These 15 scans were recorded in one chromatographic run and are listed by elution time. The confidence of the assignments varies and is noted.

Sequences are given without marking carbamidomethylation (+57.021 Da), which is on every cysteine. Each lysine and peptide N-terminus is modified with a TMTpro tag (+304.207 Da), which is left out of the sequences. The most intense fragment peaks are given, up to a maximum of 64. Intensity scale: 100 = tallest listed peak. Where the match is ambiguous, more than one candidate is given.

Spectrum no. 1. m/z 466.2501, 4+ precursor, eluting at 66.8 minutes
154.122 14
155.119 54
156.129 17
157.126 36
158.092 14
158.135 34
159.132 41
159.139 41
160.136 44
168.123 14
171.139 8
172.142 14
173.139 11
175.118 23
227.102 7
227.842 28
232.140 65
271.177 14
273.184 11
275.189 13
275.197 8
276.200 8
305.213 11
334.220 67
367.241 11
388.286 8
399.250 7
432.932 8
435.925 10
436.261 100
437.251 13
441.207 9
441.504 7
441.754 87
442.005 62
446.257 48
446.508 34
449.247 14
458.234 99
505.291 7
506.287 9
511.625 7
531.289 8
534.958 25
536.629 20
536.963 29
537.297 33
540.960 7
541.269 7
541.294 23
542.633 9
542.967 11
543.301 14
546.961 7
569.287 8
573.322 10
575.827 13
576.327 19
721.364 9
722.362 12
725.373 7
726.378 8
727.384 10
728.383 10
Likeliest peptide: NSERKT[+79.9663]PEGR
Confidence: very likely
Other contenders: NS[+79.9663]ERKTPEGR (long shot)
The fragments leave the site open.
Theoretical neutral mass: 1860.9704 Da | Error: +0.5 ppm | Bond coverage: 5 of 9 | Residues whose order the peaks leave open: E3-T6, P7-E8
Peaks accounted for (first sequence): y1-NH3 = 158.09, y1 = 175.12, y2 = 232.14, intact tag = 305.21, y4-NH3 = 441.21, p-H3PO4++++ = 441.75, p-H3PO4++++ isotope = 442.01, y4 = 458.23, b2 = 506.29, y5-H3PO4 = 541.27, y9++ = 722.36

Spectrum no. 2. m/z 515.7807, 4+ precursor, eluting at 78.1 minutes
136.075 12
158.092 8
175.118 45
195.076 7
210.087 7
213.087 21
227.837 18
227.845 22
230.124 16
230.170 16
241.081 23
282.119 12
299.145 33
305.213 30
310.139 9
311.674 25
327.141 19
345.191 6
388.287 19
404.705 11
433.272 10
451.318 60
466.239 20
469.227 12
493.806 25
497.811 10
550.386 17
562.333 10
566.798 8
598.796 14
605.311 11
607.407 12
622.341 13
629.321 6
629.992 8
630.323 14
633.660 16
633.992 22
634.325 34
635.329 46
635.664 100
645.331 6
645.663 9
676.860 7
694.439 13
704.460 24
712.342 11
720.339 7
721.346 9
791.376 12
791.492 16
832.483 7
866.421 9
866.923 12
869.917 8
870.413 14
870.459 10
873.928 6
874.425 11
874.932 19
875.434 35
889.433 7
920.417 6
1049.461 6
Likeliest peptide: QEKEEADRYQR
Confidence: near certain
Other contenders: none
Theoretical neutral mass: 2059.0944 Da | Error: -0.3 ppm | Bond coverage: 7 of 10 | Residues whose order the peaks leave open: E2-K3, A6-D7, Y9-Q10
Peaks accounted for: immonium Y = 136.08, y1-NH3 = 158.09, y1 = 175.12, intact tag = 305.21, y4++ = 311.67, y6++ = 404.71, b1 = 433.27, y3 = 466.24, y7++ = 469.23, b3++ = 497.81, b4++ = 562.33, y4-NH3 = 605.31, y4 = 622.34, y5-NH3 = 720.34, y6-NH3 = 791.38, b9-H2O++ = 870.46, y7-NH3 = 920.42, y8-NH3 = 1049.46

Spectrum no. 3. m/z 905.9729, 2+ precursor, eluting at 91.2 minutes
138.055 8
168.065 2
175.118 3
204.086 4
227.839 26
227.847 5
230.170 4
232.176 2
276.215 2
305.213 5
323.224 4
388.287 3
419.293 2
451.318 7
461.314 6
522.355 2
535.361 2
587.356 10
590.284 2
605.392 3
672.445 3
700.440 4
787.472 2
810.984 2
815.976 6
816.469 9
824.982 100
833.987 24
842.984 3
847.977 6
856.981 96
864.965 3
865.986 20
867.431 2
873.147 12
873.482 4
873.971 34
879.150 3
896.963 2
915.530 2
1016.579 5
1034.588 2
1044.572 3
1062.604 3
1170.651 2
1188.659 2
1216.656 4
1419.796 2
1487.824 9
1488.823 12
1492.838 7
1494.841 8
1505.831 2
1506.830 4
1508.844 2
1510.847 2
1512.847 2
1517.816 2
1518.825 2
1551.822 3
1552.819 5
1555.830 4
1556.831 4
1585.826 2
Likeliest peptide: RGS[+79.9663]LSQEM[+15.9949]AK
Confidence: very likely
Other contenders: RGSLS[+79.9663]QEM[+15.9949]AK (long shot)
The fragments leave the site open.
Theoretical neutral mass: 1809.9305 Da | Error: +0.4 ppm | Bond coverage: 3 of 9 | Residues whose order the peaks leave open: G2-M8
Peaks accounted for (first sequence): intact tag = 305.21, y1 = 451.32, b1 = 461.31, y2 = 522.36, b3-H3PO4 = 587.36, y3-CH4SO = 605.39, b4-H3PO4 = 700.44, b5-H3PO4 = 787.47, p-H3PO4++ = 856.98, b5-H2O = 867.43, p-CH4SO++ = 873.97, p-H2O++ = 896.96, b6-H3PO4 = 915.53, b7-H3PO4 = 1044.57, y7-CH4SO = 1062.60

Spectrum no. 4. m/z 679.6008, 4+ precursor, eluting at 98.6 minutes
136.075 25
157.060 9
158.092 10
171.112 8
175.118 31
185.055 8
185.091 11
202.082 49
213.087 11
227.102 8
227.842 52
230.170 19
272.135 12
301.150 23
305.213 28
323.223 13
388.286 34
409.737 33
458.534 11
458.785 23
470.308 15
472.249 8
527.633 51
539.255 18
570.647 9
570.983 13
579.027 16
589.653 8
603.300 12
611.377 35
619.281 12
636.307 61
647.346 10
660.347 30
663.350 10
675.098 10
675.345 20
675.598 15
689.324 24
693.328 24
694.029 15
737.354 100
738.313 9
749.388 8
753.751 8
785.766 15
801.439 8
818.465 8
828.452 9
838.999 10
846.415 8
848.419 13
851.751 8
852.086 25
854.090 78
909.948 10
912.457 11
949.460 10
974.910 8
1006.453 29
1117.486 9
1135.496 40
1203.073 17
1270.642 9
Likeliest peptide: LREDNKTDEGPDTPSYNR
Confidence: very likely
Other contenders: none
Theoretical neutral mass: 2714.3757 Da | Error: -0.6 ppm | Bond coverage: 8 of 17 | Residues whose order the peaks leave open: L1-D4, N5-D8, P11-D12, S15-N17
Peaks accounted for: immonium Y = 136.08, y1-NH3 = 158.09, y1 = 175.12, int PS = 185.09, int PD = 213.09, y2-NH3 = 272.14, intact tag = 305.21, b4++ = 409.74, b8+++ = 527.63, y4 = 539.26, b9+++ = 570.65, b9+++ isotope = 570.98, b10+++ = 589.65, y5-NH3 = 619.28, y5 = 636.31, b12+++ = 660.35, p-H2O++++ = 675.10, p-NH3++++ = 675.35, p-NH3++++ isotope = 675.60, b13+++ = 694.03, y6 = 737.35, b4-NH3 = 801.44, b4 = 818.47, y14++ = 949.46, y9 = 1006.45, y10-H2O = 1117.49, y10 = 1135.50

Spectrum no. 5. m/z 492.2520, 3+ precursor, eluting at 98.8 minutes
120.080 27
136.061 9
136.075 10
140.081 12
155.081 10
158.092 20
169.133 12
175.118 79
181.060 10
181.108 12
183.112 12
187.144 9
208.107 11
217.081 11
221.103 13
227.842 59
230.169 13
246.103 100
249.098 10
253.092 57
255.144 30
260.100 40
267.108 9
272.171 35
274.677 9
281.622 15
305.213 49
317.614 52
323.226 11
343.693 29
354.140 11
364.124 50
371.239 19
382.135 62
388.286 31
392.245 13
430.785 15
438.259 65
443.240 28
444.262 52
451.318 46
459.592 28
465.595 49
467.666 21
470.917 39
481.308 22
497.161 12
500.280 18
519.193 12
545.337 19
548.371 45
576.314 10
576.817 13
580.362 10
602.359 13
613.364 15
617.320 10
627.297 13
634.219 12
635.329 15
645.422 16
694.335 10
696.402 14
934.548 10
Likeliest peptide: SRS[+79.9663]M[+15.9949]LEVPR
Confidence: very likely
Other contenders: none
Theoretical neutral mass: 1473.7336 Da | Error: +0.4 ppm | Bond coverage: 7 of 8 | Residues whose order the peaks leave open: S3-M4
Peaks accounted for: y1-NH3 = 158.09, y1 = 175.12, y2-NH3 = 255.14, y2 = 272.17, b2++ = 274.68, intact tag = 305.21, y3 = 371.24, b1 = 392.25, p-H3PO4+++ = 459.59, p-CH4SO+++ = 470.92, y4 = 500.28, y5 = 613.36, y6-CH4SO = 696.40

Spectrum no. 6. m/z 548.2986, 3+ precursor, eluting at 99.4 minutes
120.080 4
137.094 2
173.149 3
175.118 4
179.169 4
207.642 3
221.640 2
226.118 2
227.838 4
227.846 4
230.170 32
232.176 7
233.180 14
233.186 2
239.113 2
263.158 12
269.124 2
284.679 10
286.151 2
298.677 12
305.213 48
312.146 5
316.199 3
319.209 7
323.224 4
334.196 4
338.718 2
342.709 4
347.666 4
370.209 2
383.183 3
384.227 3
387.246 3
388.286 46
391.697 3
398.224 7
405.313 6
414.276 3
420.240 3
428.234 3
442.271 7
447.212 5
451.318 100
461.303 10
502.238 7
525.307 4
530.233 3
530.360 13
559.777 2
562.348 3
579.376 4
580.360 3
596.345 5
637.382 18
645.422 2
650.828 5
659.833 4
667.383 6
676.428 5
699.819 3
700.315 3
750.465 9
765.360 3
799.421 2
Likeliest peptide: HT[+79.9663]AAQLGEK
Confidence: near certain
Other contenders: none
Theoretical neutral mass: 1641.8737 Da | Error: +0.2 ppm | Bond coverage: 8 of 8 | Residues whose order the peaks leave open: none
Peaks accounted for: b1++ = 221.64, b2-H3PO4++ = 263.16, b3-H3PO4++ = 298.68, intact tag = 305.21, b2++ = 312.15, b4-H3PO4++ = 334.20, b3++ = 347.67, int AQLG = 370.21, b4++ = 383.18, b5-H3PO4++ = 398.22, a1 = 414.28, b1 = 442.27, b5++ = 447.21, y1 = 451.32, b2-H3PO4 = 525.31, y2-H2O = 562.35, y2 = 580.36, b3-H3PO4 = 596.35, y3 = 637.38, b4-H3PO4 = 667.38, y4 = 750.47, b4 = 765.36

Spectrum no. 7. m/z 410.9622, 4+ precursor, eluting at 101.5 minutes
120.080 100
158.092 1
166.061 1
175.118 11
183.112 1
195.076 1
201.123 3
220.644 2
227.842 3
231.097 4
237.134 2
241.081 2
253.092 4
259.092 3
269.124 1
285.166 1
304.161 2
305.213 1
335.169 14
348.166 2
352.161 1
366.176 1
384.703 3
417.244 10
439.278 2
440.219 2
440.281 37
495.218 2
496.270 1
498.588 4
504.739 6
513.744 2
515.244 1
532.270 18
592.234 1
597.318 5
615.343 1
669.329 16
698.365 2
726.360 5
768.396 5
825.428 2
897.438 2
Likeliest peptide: FYEEVHDLER
Confidence: near certain
Other contenders: none
Theoretical neutral mass: 1639.8167 Da | Error: +1.8 ppm | Bond coverage: 8 of 9 | Residues whose order the peaks leave open: F1-Y2
Peaks accounted for: immonium F = 120.08, y1-NH3 = 158.09, y1 = 175.12, int EE-CO = 231.10, int VH = 237.13, int EE-H2O = 241.08, int HD = 253.09, int EE = 259.09, y2 = 304.16, intact tag = 305.21, y5++ = 335.17, int EVH-H2O = 348.17, int VHD = 352.16, int EVH = 366.18, y6++ = 384.70, y3 = 417.24, y7-H2O++ = 440.22, int EEVH = 495.22, y8-H2O++ = 504.74, y8++ = 513.74, y4-NH3 = 515.24, y4 = 532.27, b2 = 615.34, y5 = 669.33, y6 = 768.40, y7 = 897.44

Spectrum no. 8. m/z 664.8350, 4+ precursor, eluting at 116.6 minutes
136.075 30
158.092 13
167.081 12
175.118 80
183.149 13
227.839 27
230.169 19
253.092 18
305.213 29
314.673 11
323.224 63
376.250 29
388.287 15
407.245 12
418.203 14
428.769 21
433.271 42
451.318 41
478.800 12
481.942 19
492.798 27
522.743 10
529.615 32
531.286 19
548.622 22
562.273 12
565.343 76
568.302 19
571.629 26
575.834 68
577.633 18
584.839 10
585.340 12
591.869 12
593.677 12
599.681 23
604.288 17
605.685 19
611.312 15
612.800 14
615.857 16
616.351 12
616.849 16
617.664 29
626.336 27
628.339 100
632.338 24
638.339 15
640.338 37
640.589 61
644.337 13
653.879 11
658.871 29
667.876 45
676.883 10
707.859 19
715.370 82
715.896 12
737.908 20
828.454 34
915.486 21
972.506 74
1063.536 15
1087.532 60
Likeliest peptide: QPGLRQPS[+79.9663]PSHDGSLSPLQDR
Confidence: very likely
Other contenders: QPGLRQPSPS[+79.9663]HDGSLSPLQDR (long shot)
The fragments leave the site open.
Theoretical neutral mass: 2655.3091 Da | Error: +0.7 ppm | Bond coverage: 13 of 20 | Residues whose order the peaks leave open: P2-R5, P7-S10, Q19-D20
Peaks accounted for (first sequence): y1-NH3 = 158.09, y1 = 175.12, int HD = 253.09, intact tag = 305.21, y5++ = 314.67, y3 = 418.20, b5++ = 428.77, b1 = 433.27, b6++ = 492.80, y4 = 531.29, b12+++ = 562.27, b8-H3PO4++ = 575.83, y11-NH3++ = 604.29, y5-NH3 = 611.31, y11++ = 612.80, y5 = 628.34, p-H3PO4++++ = 640.34, p-H3PO4++++ isotope = 640.59, b10-H3PO4++ = 667.88, b10-H2O++ = 707.86, y6 = 715.37, y7 = 828.45, y8 = 915.49, y9 = 972.51, y10 = 1087.53

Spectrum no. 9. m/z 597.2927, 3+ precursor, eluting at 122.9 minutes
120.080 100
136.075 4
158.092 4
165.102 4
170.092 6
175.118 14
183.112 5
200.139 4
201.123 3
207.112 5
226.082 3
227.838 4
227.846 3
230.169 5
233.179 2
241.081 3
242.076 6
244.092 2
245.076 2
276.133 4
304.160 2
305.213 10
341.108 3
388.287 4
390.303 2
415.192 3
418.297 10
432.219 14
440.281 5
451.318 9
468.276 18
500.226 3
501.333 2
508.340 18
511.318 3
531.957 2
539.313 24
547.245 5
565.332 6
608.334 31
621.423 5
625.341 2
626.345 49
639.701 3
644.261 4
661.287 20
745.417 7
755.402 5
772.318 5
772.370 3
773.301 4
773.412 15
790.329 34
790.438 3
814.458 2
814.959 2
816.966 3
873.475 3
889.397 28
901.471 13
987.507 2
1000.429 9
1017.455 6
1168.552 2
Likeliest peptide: YASFQVENDQER
Confidence: near certain
Other contenders: none
Theoretical neutral mass: 1788.8603 Da | Error: -2.3 ppm | Bond coverage: 11 of 11 | Residues whose order the peaks leave open: none
Peaks accounted for: immonium F = 120.08, immonium Y = 136.08, y1-NH3 = 158.09, y1 = 175.12, int EN-H2O = 226.08, int EN = 244.09, int FQ = 276.13, y2 = 304.16, intact tag = 305.21, y3-NH3 = 415.19, y3 = 432.22, a1 = 440.28, b1 = 468.28, y8-H2O++ = 500.23, a2 = 511.32, b2 = 539.31, y4 = 547.25, b3-H2O = 608.33, b3 = 626.35, y5-NH3 = 644.26, y5 = 661.29, a4 = 745.42, b4-H2O = 755.40, y6-H2O = 772.32, y6-NH3 = 773.30, b4 = 773.41, y6 = 790.33, a5 = 873.48, y7 = 889.40, b5 = 901.47, y8-NH3 = 1000.43, y8 = 1017.46

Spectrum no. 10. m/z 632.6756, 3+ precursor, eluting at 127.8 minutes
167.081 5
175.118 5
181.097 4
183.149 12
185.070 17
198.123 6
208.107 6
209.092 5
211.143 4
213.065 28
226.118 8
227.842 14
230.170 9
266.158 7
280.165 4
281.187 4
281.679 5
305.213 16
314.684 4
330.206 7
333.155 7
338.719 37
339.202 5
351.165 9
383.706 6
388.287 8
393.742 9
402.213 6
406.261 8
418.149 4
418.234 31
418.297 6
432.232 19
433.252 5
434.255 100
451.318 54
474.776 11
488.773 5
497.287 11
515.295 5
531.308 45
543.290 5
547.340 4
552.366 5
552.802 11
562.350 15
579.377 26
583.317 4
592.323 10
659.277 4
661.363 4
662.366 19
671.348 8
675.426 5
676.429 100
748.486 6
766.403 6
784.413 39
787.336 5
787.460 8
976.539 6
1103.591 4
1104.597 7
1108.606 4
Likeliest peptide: EPPSS[+79.9663]PLQPQK
Confidence: likely
Other contenders: EPPS[+79.9663]SPLQPQK (long shot)
The fragments leave the site open.
Peaks accounted for (first sequence): int PL-CO = 183.15, int QP-CO = 198.12, int PL = 211.14, int QP = 226.12, y2-NH3++ = 281.68, intact tag = 305.21, y3-NH3++ = 330.21, y3++ = 338.72, int PLQ = 339.20, a1 = 406.26, b1 = 434.26, y1 = 451.32, b2 = 531.31, y2-NH3 = 562.35, y2 = 579.38, int PPSS[+79.9663]PL = 659.28, y3 = 676.43, b5-H3PO4 = 784.41, y4-NH3 = 787.46

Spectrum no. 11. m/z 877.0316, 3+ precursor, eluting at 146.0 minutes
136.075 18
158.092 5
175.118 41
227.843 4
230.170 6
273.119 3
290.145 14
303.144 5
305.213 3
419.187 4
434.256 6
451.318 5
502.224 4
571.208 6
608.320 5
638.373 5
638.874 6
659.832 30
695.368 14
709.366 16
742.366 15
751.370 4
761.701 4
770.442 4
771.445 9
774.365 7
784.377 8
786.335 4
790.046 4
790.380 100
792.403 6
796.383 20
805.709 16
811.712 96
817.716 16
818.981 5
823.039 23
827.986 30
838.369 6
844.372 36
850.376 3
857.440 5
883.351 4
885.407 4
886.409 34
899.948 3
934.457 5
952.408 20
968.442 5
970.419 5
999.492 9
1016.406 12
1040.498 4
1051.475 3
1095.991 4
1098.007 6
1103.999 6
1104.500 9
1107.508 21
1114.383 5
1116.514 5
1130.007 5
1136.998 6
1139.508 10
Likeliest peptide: ESSYDIYRVPS[+79.9663]SQS[+79.9663]M[+15.9949]EDR
Confidence: likely
Other contenders: ESSYDIYRVPS[+79.9663]S[+79.9663]QSM[+15.9949]EDR (long shot); ESSYDIYRVPSS[+79.9663]QS[+79.9663]M[+15.9949]EDR (long shot)
The fragments leave the site open.
Peaks accounted for (first sequence): immonium Y = 136.08, y1-NH3 = 158.09, y1 = 175.12, y2-NH3 = 273.12, y2 = 290.15, intact tag = 305.21, y3 = 419.19, b1 = 434.26, y4-CH4SO = 502.22, b3 = 608.32, b8++ = 659.83, b9++ = 709.37, b11-H3PO4++ = 792.40, p-H3PO4+++ = 844.37, b5 = 886.41, b13-H3PO4++ = 899.95, b6 = 999.49, y9-H3PO4 = 1114.38

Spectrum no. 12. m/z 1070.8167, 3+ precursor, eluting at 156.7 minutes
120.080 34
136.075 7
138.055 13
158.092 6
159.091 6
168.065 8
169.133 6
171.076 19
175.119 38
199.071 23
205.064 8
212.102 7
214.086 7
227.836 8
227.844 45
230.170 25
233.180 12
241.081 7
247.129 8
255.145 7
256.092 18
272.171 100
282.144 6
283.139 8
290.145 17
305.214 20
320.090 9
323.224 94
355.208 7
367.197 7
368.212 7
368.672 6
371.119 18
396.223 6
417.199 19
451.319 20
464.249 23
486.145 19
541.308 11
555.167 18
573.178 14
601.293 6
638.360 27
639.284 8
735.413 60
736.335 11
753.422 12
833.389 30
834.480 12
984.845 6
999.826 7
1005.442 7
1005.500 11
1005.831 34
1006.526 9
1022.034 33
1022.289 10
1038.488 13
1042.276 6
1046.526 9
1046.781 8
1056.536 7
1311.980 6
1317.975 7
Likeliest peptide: S[+79.9663]Y[+79.9663]LEGSSDNQLKDSESTPVDDR
Confidence: long shot
Other contenders: SY[+79.9663]LEGS[+79.9663]SDNQLKDSESTPVDDR (long shot); SY[+79.9663]LEGSS[+79.9663]DNQLKDSESTPVDDR (long shot); SYLEGS[+79.9663]S[+79.9663]DNQLKDSESTPVDDR (long shot)
The fragments leave the site open.
Peaks accounted for (first sequence): immonium Y = 136.08, y1-NH3 = 158.09, y1 = 175.12, y2 = 290.15, intact tag = 305.21, y5 = 601.29, y9 = 1005.44, y16-H2O++ = 1046.53

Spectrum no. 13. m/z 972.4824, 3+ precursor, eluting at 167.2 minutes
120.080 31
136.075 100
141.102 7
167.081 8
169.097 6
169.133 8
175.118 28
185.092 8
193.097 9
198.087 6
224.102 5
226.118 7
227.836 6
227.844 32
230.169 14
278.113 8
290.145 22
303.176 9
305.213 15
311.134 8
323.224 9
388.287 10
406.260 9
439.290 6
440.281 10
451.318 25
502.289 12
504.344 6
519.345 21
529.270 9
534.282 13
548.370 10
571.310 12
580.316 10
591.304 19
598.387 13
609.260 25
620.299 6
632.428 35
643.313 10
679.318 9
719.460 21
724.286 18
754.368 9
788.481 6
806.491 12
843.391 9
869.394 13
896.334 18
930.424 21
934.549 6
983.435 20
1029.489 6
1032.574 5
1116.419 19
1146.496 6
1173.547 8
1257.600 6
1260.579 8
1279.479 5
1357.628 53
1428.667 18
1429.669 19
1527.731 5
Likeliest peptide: TLLSSQS[+79.9663]SSLVAPSGSVSAENPEQR
Confidence: very likely
Other contenders: none
Theoretical neutral mass: 2914.4246 Da | Error: +0.3 ppm | Bond coverage: 18 of 24 | Residues whose order the peaks leave open: S7-L10, G15-S16, A19-E20, P22-E23
Peaks accounted for: y1 = 175.12, y2 = 303.18, intact tag = 305.21, b1 = 406.26, b2 = 519.35, y4 = 529.27, b3 = 632.43, y5 = 643.31, y13++ = 679.32, b4 = 719.46, b5-H2O = 788.48, b5 = 806.49, y7 = 843.39, y8 = 930.42, b6 = 934.55, y9 = 1029.49, y11 = 1173.55, b9-H2O = 1257.60, y12 = 1260.58, y13 = 1357.63, y14 = 1428.67, y14 isotope = 1429.67, y15 = 1527.73

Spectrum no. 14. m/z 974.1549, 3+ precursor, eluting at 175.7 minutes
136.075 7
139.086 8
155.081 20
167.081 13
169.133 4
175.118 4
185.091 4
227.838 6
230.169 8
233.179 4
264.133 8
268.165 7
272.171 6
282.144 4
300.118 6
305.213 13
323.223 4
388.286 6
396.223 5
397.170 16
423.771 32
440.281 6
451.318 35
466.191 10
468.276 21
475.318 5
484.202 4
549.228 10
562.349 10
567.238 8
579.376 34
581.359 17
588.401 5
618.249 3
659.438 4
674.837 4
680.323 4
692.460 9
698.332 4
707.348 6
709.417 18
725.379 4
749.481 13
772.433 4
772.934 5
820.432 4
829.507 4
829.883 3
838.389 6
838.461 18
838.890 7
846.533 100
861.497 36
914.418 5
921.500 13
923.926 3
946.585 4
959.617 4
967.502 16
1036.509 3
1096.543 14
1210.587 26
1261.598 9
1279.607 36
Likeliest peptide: YLQEEENS[+79.9663]PPSDSTIPGIQK
Confidence: near certain
Other contenders: none
Theoretical neutral mass: 2919.4400 Da | Error: +1.0 ppm | Bond coverage: 14 of 19 | Residues whose order the peaks leave open: P9-T14
Peaks accounted for: immonium Y = 136.08, int PG = 155.08, int PS-H2O = 167.08, int PS = 185.09, int PPS-H2O = 264.13, int IPG = 268.17, int PPS = 282.14, int PSD = 300.12, intact tag = 305.21, int PGIQ = 396.22, int PPSD = 397.17, y5++ = 423.77, a1 = 440.28, y1 = 451.32, b1 = 468.28, int PPSDS = 484.20, y2-NH3 = 562.35, y2 = 579.38, b2 = 581.36, y3 = 692.46, b3 = 709.42, y4 = 749.48, y12++ = 772.43, y12++ isotope = 772.93, y5-NH3 = 829.51, b4 = 838.46, y5 = 846.53, y6 = 959.62, b5 = 967.50, b6 = 1096.54, b7 = 1210.59, b8-H3PO4 = 1279.61

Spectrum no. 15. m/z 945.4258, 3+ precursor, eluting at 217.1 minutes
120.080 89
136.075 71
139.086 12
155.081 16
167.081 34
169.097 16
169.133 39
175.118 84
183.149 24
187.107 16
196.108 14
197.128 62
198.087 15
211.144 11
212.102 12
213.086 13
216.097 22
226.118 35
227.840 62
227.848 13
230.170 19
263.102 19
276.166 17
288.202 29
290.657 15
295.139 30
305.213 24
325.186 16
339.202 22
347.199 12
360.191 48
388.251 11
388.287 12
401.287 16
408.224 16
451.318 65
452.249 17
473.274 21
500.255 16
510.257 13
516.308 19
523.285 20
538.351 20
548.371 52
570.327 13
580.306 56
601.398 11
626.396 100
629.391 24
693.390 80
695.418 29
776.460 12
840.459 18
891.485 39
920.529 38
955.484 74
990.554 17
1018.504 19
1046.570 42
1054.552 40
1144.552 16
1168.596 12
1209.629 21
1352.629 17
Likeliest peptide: M[+15.9949]AGIFDVNTCYGS[+79.9663]PQS[+79.9663]PQLIR
Confidence: near certain
Other contenders: none
Theoretical neutral mass: 2833.2542 Da | Error: +0.5 ppm | Bond coverage: 13 of 20 | Residues whose order the peaks leave open: T9-S13, P14-S16, P17-Q18
Peaks accounted for: immonium F = 120.08, immonium Y = 136.08, y1 = 175.12, int NT-H2O = 198.09, int NT = 216.10, int PQ = 226.12, int FD = 263.10, y2 = 288.20, intact tag = 305.21, int PQL = 339.20, y3 = 401.29, b1 = 452.25, b3-CH4SO = 516.31, b2 = 523.29, b3 = 580.31, y5 = 626.40, b4-CH4SO = 629.39, b4 = 693.39, y6-H3PO4 = 695.42, b5-CH4SO = 776.46, b5 = 840.46, b6-CH4SO = 891.49, y8-H3PO4 = 920.53, b6 = 955.48, b7-CH4SO = 990.55, y8 = 1018.50, b7 = 1054.55, y10-H3PO4 = 1144.55, b8 = 1168.60

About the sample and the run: The material is from Homo sapiens. The study identifies TBK1 phosphorylation targets linked to ALS/FTD by comparing isogenic induced pluripotent stem cell lines with different TBK1 genotypes, both as proliferating stem cells and as induced excitatory neurons. Samples were multiplexed with TMTpro 18-plex labels and analysed by phosphoproteomics normalised to protein abundance. Conditions of this sample: method: TMTpro 18-plex, Orbitrap HCD MS2. Proteolytic enzyme: trypsin. The technique used to fragment the peptides was HCD.